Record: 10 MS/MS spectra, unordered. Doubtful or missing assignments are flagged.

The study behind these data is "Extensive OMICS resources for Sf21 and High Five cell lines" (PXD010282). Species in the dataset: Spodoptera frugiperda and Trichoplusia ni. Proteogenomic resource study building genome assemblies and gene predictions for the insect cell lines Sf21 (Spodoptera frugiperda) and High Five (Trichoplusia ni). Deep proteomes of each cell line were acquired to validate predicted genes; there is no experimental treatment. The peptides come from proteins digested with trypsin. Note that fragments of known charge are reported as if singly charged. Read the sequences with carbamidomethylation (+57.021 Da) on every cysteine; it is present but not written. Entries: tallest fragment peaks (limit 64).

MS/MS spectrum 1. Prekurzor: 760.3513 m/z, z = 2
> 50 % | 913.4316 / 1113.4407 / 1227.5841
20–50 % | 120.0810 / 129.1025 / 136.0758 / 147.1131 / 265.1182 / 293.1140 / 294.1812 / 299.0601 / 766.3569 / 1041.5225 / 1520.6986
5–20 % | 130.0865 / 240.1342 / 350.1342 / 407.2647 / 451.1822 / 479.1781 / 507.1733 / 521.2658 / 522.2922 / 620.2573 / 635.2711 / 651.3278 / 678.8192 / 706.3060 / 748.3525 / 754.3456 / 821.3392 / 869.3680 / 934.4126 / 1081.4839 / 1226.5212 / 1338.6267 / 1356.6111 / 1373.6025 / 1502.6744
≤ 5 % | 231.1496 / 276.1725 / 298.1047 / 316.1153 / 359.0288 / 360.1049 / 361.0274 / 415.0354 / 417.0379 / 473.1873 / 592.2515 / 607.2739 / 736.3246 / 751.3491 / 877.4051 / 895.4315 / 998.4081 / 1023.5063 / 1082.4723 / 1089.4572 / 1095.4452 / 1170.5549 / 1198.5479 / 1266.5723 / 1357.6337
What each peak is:
147.1131	y1
294.1812	y2
407.2647	y3
522.2922	y4
651.3278	y5
766.3569	y6
913.4316	y7
1041.5225	y8
521.2658	y8^2
1170.5549	y9
1227.5841	y10
678.8192	y11^2
293.1140	b2
350.1342	b3
479.1781	b4
607.2739	b5
754.3456	b6
869.3680	b7
998.4081	b8
1113.4407	b9
1226.5212	b10
1373.6025	b11
129.1025	y1-H2O
130.0865	y1-NH3
276.1725	y2-H2O
748.3525	y6-H2O
895.4315	y7-H2O
1023.5063	y8-H2O
1338.6267	y11-H2O
736.3246	b6-H2O
265.1182	a2
451.1822	a4
751.3491	parent-H2O^2
298.1047	int. EGE-H2O
316.1153	int. EGE
360.1049	int. DED
473.1873	int. DEDL
507.1733	int. FDED
120.0810	imm(F)
136.0758	imm(Y)
ID: YEGEKFDEDLFK
Confidence in the match: 99%
PTMs: none
Error: +0.1 ppm
Explained intensity: 80%

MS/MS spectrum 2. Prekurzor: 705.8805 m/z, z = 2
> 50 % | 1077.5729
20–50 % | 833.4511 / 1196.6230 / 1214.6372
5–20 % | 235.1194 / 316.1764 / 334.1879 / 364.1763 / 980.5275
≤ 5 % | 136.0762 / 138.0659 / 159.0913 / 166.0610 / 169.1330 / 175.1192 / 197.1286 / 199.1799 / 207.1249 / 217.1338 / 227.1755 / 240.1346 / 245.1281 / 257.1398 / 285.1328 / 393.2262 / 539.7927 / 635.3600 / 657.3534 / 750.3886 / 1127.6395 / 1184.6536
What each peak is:
175.1192	y1
393.2262	y3
635.3600	y5
833.4511	y7
980.5275	y8
1077.5729	y9
1214.6372	y10
197.1286	b2
334.1879	b3
1196.6230	y10-H2O
316.1764	b3-H2O
657.3534	b6-H2O
169.1330	a2
207.1249	int. PH-CO
217.1338	int. PF-CO
235.1194	int. PH
245.1281	int. PF
ID: VPHPFPTLEFAR
Confidence in the match: 99%
PTMs: none
Error: +0.6 ppm
Explained intensity: 89%

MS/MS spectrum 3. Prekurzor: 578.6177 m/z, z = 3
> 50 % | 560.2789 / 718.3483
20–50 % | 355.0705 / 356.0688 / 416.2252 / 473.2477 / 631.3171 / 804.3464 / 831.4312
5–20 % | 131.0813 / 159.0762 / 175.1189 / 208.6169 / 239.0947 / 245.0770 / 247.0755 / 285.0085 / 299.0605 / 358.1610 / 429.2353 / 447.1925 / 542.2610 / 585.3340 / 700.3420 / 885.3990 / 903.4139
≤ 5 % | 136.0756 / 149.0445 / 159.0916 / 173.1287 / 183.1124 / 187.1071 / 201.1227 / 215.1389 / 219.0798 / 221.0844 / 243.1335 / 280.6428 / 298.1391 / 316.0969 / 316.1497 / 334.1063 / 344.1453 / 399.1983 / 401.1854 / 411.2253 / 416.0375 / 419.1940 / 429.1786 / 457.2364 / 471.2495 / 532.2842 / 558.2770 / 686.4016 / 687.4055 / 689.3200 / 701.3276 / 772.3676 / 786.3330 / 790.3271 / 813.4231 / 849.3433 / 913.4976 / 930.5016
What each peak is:
175.1189	y1
416.2252	y4
208.6169	y4^2
473.2477	y5
280.6428	y6^2
631.3171	y7
718.3483	y8
831.4312	y9
930.5016	y10
247.0755	b2
334.1063	b3
447.1925	b4
560.2789	b5
689.3200	b6
804.3464	b7
903.4139	b8
399.1983	y4-NH3
700.3420	y8-H2O
701.3276	y8-NH3
813.4231	y9-H2O
457.2364	y10-NH3^2
316.0969	b3-H2O
429.1786	b4-H2O
542.2610	b5-H2O
786.3330	b7-H2O
885.3990	b8-H2O
219.0798	a2
419.1940	a4
532.2842	a5
131.0813	int. SA-CO
159.0762	int. SA
173.1287	int. SL-CO
183.1124	int. SL-H2O
201.1227	int. SL
215.1389	int. LE-CO
243.1335	int. LE
245.0770	int. ED
298.1391	int. DSL-H2O
316.1497	int. DSL
344.1453	int. EDV
358.1610	int. LED
429.2353	int. DSLL
471.2495	int. LLED
ID: MDSLLEDVISASGPSGR
Confidence in the match: 99%
PTMs: none
Error: +0.6 ppm
Explained intensity: 79%

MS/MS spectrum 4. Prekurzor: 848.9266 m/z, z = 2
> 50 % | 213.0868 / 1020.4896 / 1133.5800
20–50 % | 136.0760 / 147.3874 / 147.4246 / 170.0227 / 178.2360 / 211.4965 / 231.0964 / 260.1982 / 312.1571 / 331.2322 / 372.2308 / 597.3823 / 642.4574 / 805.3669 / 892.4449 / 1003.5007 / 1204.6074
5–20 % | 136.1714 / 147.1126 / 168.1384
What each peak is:
147.1126	y1
260.1982	y2
331.2322	y3
892.4449	y8
1020.4896	y9
1133.5800	y10
1204.6074	y11
231.0964	b2
213.0868	b2-H2O
312.1571	b3-H2O
136.0760	imm(Y)
ID: ETVYALQDSDMIALK
Confidence in the match: 99%
PTMs: none
Error: -0.2 ppm
Explained intensity: 63%

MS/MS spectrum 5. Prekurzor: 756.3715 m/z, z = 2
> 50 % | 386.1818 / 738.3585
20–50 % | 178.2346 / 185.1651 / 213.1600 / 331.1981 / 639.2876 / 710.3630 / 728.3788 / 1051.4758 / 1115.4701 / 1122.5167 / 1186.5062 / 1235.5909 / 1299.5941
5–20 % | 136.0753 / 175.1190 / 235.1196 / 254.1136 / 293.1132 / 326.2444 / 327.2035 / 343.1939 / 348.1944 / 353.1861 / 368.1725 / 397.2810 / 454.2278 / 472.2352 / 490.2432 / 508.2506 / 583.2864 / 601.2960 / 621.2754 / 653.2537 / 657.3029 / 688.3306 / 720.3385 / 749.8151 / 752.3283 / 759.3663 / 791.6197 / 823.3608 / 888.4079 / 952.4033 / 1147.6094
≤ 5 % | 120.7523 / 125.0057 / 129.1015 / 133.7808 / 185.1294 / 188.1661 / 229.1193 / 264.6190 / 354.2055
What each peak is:
175.1190	y1
653.2537	y5
752.3283	y6
823.3608	y7
952.4033	y8
1115.4701	y9
1186.5062	y10
1299.5941	y11
213.1600	b2
326.2444	b3
397.2810	b4
688.3306	y6-CH4SO
759.3663	y7-CH4SO
888.4079	y8-CH4SO
1051.4758	y9-CH4SO
1235.5909	y11-CH4SO
185.1651	a2
348.1944	int. LAY
136.0753	imm(Y)
ID: LVLAYEAVSM[Oxidation]EDR
Confidence in the match: 99%
PTMs: oxidation on M10
Error: -3.5 ppm
Explained intensity: 38%

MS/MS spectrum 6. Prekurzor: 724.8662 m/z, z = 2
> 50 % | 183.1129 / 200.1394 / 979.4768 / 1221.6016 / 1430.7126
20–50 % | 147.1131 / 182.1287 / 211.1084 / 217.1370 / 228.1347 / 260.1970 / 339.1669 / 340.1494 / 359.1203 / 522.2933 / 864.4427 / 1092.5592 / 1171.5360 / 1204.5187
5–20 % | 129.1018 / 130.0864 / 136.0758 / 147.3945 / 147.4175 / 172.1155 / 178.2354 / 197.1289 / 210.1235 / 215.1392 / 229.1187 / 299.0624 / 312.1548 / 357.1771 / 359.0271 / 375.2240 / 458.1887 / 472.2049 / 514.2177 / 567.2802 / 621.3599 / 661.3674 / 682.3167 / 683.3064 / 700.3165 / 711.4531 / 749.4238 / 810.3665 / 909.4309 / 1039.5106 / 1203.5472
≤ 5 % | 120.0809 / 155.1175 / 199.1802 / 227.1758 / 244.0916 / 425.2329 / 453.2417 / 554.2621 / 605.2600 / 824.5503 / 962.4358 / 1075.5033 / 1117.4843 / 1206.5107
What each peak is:
147.1131	y1
260.1970	y2
375.2240	y3
522.2933	y4
621.3599	y5
749.4238	y6
864.4427	y7
979.4768	y8
1092.5592	y9
1221.6016	y10
228.1347	b2
357.1771	b3
700.3165	b6
129.1018	y1-H2O
130.0864	y1-NH3
210.1235	b2-H2O
211.1084	b2-NH3
339.1669	b3-H2O
340.1494	b3-NH3
567.2802	b5-H2O
810.3665	b7-H2O
909.4309	b8-H2O
1171.5360	b10-H2O
200.1394	a2
229.1187	int. VE
244.0916	int. DQ
359.1203	int. DDQ
458.1887	int. DDQV
472.2049	int. IDDQ
120.0809	imm(F)
ID: QVEIDDQVFDIK
Confidence in the match: 99%
PTMs: none
Error: -1.1 ppm
Explained intensity: 63%

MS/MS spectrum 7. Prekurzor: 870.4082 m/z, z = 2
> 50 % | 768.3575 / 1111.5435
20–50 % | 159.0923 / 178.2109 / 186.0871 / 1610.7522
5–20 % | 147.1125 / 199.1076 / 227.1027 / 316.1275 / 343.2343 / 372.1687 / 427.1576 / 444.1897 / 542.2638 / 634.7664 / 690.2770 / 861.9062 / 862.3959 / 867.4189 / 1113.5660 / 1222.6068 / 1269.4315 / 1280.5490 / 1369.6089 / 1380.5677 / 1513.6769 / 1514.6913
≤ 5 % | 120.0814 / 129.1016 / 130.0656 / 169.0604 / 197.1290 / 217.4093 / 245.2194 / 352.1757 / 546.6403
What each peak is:
147.1125	y1
542.2638	y4
768.3575	y6
867.4189	y7
1111.5435	y9
186.0871	b2
372.1687	b3
129.1016	y1-H2O
169.0604	b2-NH3
197.1290	int. VP
199.1076	int. PE-CO
227.1027	int. PE
316.1275	int. WE
444.1897	int. QWE
120.0814	imm(F)
159.0923	imm(W)
ID: GQWEQPFVPEYTMK
Confidence in the match: 99%
PTMs: none
Error: -0.4 ppm
Explained intensity: 63%

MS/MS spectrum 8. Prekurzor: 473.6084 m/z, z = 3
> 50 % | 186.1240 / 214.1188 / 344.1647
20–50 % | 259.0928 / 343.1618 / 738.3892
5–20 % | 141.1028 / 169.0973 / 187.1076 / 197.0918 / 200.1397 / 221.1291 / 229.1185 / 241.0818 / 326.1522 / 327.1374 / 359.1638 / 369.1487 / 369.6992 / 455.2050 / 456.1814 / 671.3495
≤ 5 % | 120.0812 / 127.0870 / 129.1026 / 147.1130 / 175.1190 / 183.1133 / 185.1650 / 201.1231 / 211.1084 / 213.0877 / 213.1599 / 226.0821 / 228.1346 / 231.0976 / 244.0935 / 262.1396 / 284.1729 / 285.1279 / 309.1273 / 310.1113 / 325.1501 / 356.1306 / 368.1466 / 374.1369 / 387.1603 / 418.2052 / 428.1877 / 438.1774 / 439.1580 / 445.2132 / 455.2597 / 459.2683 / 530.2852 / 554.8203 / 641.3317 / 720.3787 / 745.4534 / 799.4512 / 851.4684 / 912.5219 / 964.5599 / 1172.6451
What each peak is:
147.1130	y1
284.1729	y2
641.3317	y6
738.3892	y7
369.6992	y7^2
851.4684	y8
964.5599	y9
228.1346	b2
455.2597	b4
129.1026	y1-H2O
720.3787	y7-H2O
211.1084	b2-NH3
200.1397	a2
ID: NLQVLLPSQAAHK
Confidence in the match: 90%
PTMs: none
Error: -0.5 ppm
Explained intensity: 10%

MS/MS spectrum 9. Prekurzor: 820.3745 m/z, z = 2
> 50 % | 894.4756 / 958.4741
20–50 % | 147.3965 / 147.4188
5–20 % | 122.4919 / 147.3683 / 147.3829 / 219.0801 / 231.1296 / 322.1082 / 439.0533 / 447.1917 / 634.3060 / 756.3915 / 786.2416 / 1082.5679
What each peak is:
634.3060	y6
958.4741	y9
322.1082	b3
894.4756	y9-CH4SO
ID: SSM[Oxidation]ATSTPNLPGSM[Oxidation]AR
Confidence in the match: 60%
Close rivals: anything else 40%

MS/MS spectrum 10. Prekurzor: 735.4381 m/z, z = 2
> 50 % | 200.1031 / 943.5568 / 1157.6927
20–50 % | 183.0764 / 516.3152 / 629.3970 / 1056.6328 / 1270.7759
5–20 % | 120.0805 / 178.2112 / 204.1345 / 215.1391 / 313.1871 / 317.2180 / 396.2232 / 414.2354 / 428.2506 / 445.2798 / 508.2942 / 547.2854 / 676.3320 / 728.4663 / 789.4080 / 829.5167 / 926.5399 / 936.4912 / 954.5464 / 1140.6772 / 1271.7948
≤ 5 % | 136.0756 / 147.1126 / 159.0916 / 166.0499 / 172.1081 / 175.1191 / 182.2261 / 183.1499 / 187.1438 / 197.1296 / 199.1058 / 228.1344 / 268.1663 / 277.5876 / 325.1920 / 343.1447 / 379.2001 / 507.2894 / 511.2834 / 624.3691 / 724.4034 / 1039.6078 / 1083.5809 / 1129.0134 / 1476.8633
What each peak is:
147.1126	y1
204.1345	y2
317.2180	y3
445.2798	y4
516.3152	y5
629.3970	y6
728.4663	y7
829.5167	y8
943.5568	y9
1056.6328	y10
1157.6927	y11
1270.7759	y12
200.1031	b2
313.1871	b3
414.2354	b4
428.2506	y4-NH3
926.5399	y9-NH3
1039.6078	y10-NH3
183.0764	b2-NH3
396.2232	b4-H2O
724.4034	b7-H2O
172.1081	a2
187.1438	int. IT-CO
197.1296	int. IT-H2O
215.1391	int. IT
228.1344	int. LN
ID: AQITLNTVLAQLGK
Confidence in the match: 99%
PTMs: none
Error: +0.2 ppm
Explained intensity: 75%